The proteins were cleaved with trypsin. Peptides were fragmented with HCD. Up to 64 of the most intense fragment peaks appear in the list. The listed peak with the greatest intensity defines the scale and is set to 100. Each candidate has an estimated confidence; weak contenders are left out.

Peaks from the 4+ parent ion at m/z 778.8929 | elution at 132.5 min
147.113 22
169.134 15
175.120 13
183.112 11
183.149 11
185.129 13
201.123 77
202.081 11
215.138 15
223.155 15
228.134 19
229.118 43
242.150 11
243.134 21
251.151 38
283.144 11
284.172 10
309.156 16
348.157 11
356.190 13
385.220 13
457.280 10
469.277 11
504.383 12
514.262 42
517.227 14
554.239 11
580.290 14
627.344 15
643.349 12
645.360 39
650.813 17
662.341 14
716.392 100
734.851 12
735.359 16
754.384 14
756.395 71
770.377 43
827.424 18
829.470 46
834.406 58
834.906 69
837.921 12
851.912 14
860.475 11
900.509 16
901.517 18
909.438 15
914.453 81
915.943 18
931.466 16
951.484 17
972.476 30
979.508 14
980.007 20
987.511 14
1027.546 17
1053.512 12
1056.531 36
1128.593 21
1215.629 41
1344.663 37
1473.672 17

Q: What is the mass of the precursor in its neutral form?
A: The value is 3111.542 Da, the product of (m/z − 1.00728) and 4.

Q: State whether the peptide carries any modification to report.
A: No, nothing to report.

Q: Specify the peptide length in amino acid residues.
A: The peptide has 29 residues.

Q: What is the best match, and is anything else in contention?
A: INAGLTSNVDAIELDLEESTLSAEIETHK [very high]

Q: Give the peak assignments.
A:
147.113,y1
228.134,b2
242.150,int AGL
284.172,y2
356.190,b4
385.220,y3
469.277,b5
514.262,y4
627.344,y5
756.395,y6
827.424,y7
914.453,y8
972.476,y17²⁺
1027.546,y9
1056.531,b11
1128.593,y10
1215.629,y11
1344.663,y12

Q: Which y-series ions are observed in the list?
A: y1, y2, y3, y4, y5, y6, y7, y8, y9, y10, y11, y12 and y17.

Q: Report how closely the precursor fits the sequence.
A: Calculated m/z: 778.8938; error: -1.1 ppm.

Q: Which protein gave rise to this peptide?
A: ABC transporter (B9G79_08050, A0A1Z3N7V1, Bdellovibrio bacteriovorus), residues 159 to 187.

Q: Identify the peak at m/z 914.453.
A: Assignment for m/z 914.453: y8, i.e. the last 8 residues (SAEIETHK), charge 1+.